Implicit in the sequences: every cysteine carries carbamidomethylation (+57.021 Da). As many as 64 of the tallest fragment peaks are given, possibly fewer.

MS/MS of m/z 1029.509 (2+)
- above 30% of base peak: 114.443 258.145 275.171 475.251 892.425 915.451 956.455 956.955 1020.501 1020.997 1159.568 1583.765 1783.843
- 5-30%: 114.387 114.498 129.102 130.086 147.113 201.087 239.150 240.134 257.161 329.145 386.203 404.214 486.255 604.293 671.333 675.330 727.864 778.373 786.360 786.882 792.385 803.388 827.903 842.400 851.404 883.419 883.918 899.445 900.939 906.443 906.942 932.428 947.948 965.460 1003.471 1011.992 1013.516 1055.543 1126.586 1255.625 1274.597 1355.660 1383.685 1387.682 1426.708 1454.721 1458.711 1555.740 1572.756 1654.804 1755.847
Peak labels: 147.113 (y1 +K), 275.171 (y2 +Q), 404.214 (y3 +E), 475.251 (y4 +A), 604.293 (y5 +E), 675.330 (y6 +A), 803.388 (y7 +Q), 932.428 (y8 +E), 1003.471 (y9 +A), 1159.568 (y10 +R), 1274.597 (y11 +D), 1387.682 (y12 +L), 1458.711 (y13 +A), 1572.756 (y14 +N), 786.882 (y14^2), 851.404 (y15^2 +E), 915.451 (y16^2 +K), 486.255 (b4), 671.333 (b6 +NA), 899.445 (b8 +LD), 1055.543 (b9 +R), 1126.586 (b10 +A), 1255.625 (b11 +E), 1383.685 (b12 +Q), 1454.721 (b13 +A), 727.864 (b13^2), 1583.765 (b14 +E), 792.385 (b14^2), 1654.804 (b15 +A), 827.903 (b15^2), 1783.843 (b16 +E), 892.425 (b16^2), 956.455 (b17^2 +Q), 129.102 (y1-H2O), 130.086 (y1-NH3), 257.161 (y2-H2O), 258.145 (y2-NH3), 386.203 (y3-H2O), 786.360 (y7-NH3), 1555.740 (y14-NH3), 778.373 (y14-NH3^2), 842.400 (y15-H2O^2), 906.443 (y16-H2O^2), 906.942 (y16-NH3^2), 883.419 (b16-H2O^2), 883.918 (b16-NH3^2), 947.948 (b17-NH3^2), 1755.847 (a16), 1020.501 (p-H2O^2), 1020.997 (p-NH3^2), 201.087 (internal AE), 329.145 (internal AEQ), 956.955 (b17^2 13C)
Top candidate: LDKENALDRAEQAEAEQK (prob. 99%)
PTMs: none
Elemental formula: C84H140N26O34
Calculated mass: 2057.0025 Da
Matched intensity: 89%
Bond coverage: 16 of 17
Source protein: Tropomyosin alpha-3 chain (TPM3, P06753)
Taxon: Homo sapiens
Neutral mass: 2057.003 Da

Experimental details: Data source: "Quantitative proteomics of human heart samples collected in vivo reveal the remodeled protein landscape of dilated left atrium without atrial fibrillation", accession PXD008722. Origin (species): Homo sapiens. Conditions of this sample: material: right atrium biopsy; clinical group: mitral valve regurgitation; fraction: 6. The proteins had been digested by trypsin. Instrument: Q Exactive (fragmentation by HCD).